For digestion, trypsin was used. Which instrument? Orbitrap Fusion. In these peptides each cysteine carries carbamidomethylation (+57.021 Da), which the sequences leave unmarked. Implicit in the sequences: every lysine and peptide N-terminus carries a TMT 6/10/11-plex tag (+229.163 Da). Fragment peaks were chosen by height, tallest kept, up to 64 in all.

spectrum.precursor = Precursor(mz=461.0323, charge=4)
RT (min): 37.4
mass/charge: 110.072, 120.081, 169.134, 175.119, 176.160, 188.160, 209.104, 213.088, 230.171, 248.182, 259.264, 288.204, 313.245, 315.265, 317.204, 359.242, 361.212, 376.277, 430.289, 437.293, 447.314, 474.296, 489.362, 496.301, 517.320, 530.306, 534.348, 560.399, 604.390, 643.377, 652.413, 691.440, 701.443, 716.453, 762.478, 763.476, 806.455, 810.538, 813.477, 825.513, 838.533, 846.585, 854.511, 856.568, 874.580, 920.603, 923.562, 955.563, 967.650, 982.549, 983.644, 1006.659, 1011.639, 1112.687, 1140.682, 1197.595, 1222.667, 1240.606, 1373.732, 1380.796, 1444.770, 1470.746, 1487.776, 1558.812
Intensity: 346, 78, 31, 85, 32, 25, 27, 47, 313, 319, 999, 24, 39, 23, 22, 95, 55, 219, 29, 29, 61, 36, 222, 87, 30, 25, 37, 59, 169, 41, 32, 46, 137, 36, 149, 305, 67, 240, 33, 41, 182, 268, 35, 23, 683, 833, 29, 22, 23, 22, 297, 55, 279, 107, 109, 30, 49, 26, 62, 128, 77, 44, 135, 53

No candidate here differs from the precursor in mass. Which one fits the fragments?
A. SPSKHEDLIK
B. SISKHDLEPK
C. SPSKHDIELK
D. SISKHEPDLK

Best fit: D

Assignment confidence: secure, 99%
Assigned peaks: y1 (376.277) | y2 (489.362) | y3 (604.390) | y4 (701.443) | b1 (317.204) | b2 (430.289) | b3 (517.320) | b4 (874.580) | b5 (1011.639) | b6 (1140.682) | b4-H2O (856.568) | a4 (846.585) | a5 (983.644) | a6 (1112.687) | immonium H (110.072) | cleaved tag (230.171)